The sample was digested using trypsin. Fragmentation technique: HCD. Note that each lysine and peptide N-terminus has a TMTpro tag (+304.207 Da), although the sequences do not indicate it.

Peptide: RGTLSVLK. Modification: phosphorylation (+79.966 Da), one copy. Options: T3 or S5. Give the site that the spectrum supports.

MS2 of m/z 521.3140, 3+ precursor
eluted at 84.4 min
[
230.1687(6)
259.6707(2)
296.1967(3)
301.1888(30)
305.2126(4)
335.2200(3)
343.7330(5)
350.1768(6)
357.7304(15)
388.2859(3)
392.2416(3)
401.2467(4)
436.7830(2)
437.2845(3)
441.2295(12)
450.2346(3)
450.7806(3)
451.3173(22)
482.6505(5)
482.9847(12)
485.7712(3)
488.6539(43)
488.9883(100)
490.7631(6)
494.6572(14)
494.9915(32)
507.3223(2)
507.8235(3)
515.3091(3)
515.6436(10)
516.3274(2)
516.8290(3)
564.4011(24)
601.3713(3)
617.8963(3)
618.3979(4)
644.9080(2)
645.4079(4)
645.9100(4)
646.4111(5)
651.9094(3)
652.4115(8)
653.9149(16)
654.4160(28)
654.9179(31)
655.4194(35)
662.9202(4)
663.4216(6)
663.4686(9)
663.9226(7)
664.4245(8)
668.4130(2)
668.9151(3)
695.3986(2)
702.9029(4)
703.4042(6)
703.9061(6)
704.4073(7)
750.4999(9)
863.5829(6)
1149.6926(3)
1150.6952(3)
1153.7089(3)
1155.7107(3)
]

site: T3 | peptide: RGT[+79.9663]LSVLK. With the modification on T3 there is a fit to b3(2+) at 350.1768, y4 at 750.4999 and y5 at 863.5829; with it on S5 there is not.

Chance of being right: 99%
Labelled peaks: parent-98(3+) 488.6539 | b3-98(2+) 301.1888 | y2 564.4011 | y1 451.3173 | b4-98(2+) 357.7304 | b5-18(2+) 441.2295 | y3 663.4686 | y4 750.4999 | y5 863.5829 | b3(2+) 350.1768 | b6-18(2+) 490.7631 | b5-98(2+) 401.2467 | intact tag 305.2126 | parent-18(3+) 515.3091 | b3-98 601.3713 | b6-98(2+) 450.7806 | b5(2+) 450.2346 | b7-98(2+) 13C 507.8235 | b7-98(2+) 507.3223 | b2(2+) 259.6707